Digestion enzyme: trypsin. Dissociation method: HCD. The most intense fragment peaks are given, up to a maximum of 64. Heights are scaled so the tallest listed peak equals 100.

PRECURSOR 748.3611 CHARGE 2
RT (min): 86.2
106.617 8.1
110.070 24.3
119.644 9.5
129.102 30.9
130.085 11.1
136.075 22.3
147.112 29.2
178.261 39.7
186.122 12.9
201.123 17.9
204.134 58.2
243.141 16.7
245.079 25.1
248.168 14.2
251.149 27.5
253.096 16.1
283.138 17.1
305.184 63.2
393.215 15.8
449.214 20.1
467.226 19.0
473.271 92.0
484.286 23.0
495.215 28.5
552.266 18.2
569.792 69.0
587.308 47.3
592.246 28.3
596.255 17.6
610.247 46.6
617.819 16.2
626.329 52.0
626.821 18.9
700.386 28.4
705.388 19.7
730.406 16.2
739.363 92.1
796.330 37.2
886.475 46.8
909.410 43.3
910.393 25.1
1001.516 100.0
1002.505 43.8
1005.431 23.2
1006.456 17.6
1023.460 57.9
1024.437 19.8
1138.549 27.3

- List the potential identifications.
    EDLHDWINPATGK (confidence 99%)

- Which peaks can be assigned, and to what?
  147.11 -> y_1+, 204.13 -> y_2+, 305.18 -> y_3+, 473.27 -> y_5+, 587.31 -> y_6+, 700.39 -> y_7+, 886.48 -> y_8+, 1001.52 -> y_9+, 1138.55 -> y_10+, 569.79 -> y_10++, 626.33 -> y_11++, 245.08 -> b_2+, 495.22 -> b_4+, 610.25 -> b_5+, 796.33 -> b_6+, 909.41 -> b_7+, 1023.46 -> b_8+, 129.10 -> y_1-H2O+, 130.09 -> y_1-NH3+, 186.12 -> y_2-H2O+, 617.82 -> y_11-NH3++, 592.25 -> b_5-H2O+, 1005.43 -> b_8-H2O+, 467.23 -> a_4+, 739.36 -> p-H2O++, 251.15 -> LH internal, 283.14 -> NPA internal, 110.07 -> immonium H